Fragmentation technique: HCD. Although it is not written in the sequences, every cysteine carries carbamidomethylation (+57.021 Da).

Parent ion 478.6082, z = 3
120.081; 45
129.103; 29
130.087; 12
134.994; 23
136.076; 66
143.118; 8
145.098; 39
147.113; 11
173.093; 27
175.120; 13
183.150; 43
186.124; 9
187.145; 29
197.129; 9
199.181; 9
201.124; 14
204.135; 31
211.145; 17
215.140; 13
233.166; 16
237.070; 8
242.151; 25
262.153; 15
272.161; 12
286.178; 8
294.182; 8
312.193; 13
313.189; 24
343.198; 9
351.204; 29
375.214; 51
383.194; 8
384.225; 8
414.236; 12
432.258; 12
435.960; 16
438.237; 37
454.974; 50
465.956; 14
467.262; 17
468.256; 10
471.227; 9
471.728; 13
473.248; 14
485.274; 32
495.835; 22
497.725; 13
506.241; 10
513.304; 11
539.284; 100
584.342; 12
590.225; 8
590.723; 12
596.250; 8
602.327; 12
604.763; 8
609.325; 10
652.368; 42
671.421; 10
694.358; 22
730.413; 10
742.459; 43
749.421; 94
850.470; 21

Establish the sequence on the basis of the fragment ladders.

Charge 3+ and m/z 478.6082 put the neutral mass of the precursor at 1432.803 Da.

y ladder, read from the C-terminal end, beginning with water plus a proton (19.018):
y1 147.113: +128.095 = K
y2 204.135: +57.022 = G
y3 351.204: +147.069 = F
y4 438.237: +87.033 = S
y5 539.284: +101.047 = T
y6 652.368: +113.084 = L/I
y7 749.421: +97.053 = P
y8 850.470: +101.049 = T
What remains between the final y ion and the whole peptide (MH+)? 583.34 = residues not identified by this step

The b series is read from the N-terminus and starts from a proton (1.007):
b2 173.093: +172.086 = maybe A + T; order not shown
b3 286.178: +113.085 = L/I
b4 414.236: +128.058 = Q
b5 485.274: +71.038 = A
b6 584.342: +99.068 = V

Result: [172.086]LQAVTPLTSFGK, incomplete where a mass is shown. Any L could be I.

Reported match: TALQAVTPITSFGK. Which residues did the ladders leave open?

172.086 Da is TA, whose residues add up to 172.085.
Whole peptide: calculated 1432.793 Da, measured 1432.803.

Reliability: near certain, 99%
Fragment matches: 539.284 -> y5, 749.421 -> y7, 375.214 -> y7++, 120.081 -> imm F, 183.150 -> int. PI-CO, 652.368 -> y6, 145.098 -> a2, 438.237 -> y4, 485.274 -> b5, 204.135 -> y2, 187.145 -> int. IT-CO, 351.204 -> y3, 129.103 -> y1-H2O, 173.093 -> b2, 242.151 -> int. LQ, 313.189 -> int. ALQ, 850.470 -> y8, 467.262 -> b5-H2O, 211.145 -> int. PI, 201.124 -> int. VT, 312.193 -> int. TPI, 215.140 -> int. IT, 414.236 -> b4, 584.342 -> b6, 272.161 -> int. AVT, 130.087 -> y1-NH3, 147.113 -> y1, 186.124 -> y2-H2O, 197.129 -> int. IT-H2O, 294.182 -> int. TPI-H2O, 384.225 -> int. ALQA, 286.178 -> b3